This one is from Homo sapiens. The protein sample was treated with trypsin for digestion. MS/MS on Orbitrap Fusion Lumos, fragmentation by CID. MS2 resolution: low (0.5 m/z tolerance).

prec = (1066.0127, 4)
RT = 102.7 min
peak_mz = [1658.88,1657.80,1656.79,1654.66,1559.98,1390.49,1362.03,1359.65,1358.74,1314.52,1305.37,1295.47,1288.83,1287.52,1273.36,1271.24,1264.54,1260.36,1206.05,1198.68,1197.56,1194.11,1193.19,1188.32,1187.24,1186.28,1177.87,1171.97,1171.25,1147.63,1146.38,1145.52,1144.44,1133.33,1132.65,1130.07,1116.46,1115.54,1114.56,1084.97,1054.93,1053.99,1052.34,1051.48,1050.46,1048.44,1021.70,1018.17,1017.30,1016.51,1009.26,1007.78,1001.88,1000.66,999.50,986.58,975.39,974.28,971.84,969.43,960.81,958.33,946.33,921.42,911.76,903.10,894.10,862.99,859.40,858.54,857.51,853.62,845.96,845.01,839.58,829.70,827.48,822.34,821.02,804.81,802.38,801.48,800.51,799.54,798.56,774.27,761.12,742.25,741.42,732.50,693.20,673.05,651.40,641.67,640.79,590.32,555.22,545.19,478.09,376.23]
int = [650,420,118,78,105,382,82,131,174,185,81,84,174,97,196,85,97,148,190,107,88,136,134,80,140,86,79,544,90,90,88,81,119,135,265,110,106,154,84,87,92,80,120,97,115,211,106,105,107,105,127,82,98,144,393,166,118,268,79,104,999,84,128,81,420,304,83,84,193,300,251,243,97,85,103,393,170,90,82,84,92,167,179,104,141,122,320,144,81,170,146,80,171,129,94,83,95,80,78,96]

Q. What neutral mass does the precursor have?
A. Applying (m/z − 1.00728) × 4 yields 4260.022 Da.

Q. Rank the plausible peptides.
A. [+229.1629]-PNISGEFGLDNFDSQFTNEPVQLT[+79.9663]PDDDDIVRK[+229.1629]
Conf.: 99%

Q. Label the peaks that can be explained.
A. 960.81 -> y14²⁺; 1171.97 -> b19²⁺; 911.76 -> y13²⁺ or y14-H3PO4²⁺; 999.50 -> b16²⁺; 1390.49 -> b23²⁺; 974.28 -> b7 or y6; 1132.65 -> y17²⁺; 1206.05 -> y18²⁺; 651.40 -> y9²⁺; 827.48 -> b6; 1144.44 -> b9; 376.23 -> y1; 1145.52 -> b9+i; 545.19 -> y7²⁺